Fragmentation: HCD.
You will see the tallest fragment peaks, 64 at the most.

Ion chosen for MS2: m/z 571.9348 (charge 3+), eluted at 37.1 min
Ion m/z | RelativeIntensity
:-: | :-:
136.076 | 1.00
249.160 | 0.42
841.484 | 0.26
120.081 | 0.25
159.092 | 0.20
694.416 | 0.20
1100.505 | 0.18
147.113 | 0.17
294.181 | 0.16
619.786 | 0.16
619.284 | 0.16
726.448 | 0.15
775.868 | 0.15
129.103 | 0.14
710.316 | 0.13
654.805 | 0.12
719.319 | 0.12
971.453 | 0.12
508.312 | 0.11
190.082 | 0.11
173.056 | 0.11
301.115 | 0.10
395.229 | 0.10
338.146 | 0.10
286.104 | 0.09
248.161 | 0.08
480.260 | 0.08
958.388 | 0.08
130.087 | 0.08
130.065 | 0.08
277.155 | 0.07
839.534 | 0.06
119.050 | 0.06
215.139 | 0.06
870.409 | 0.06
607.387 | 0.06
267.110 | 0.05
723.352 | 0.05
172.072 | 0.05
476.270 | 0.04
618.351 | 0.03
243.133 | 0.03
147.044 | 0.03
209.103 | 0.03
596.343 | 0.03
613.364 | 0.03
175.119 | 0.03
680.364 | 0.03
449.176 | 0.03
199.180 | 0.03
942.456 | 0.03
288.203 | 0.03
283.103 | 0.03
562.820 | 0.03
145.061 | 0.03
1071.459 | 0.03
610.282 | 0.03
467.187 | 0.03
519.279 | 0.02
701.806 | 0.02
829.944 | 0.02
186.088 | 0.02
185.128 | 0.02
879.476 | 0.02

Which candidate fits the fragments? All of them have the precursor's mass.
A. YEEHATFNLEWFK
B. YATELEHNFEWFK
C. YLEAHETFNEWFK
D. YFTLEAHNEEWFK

Final answer: C, YLEAHETFNEWFK. Number of matched b and y ions: 4 for A, 5 for B, 12 for C and 4 for D.

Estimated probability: 99%
Fragment matches: 120.08 = immonium F, 129.10 = y1-H2O, 130.09 = y1-NH3, 136.08 = immonium Y, 147.11 = y1, 159.09 = immonium W, 209.10 = internal AH, 215.14 = internal LE-CO, 243.13 = internal LE, 249.16 = a2, 267.11 = internal HE, 277.16 = b2, 294.18 = y2, 338.15 = internal EAH, 467.19 = internal EAHE, 480.26 = y3, 610.28 = y9-H2O++, 619.28 = y9++, 619.79 = y9++ M+1, 654.81 = y10++, 701.81 = b11-H2O++, 710.32 = y11-H2O++, 719.32 = y11++, 723.35 = y5, 775.87 = y12++, 870.41 = y6, 971.45 = y7, 1100.51 = y8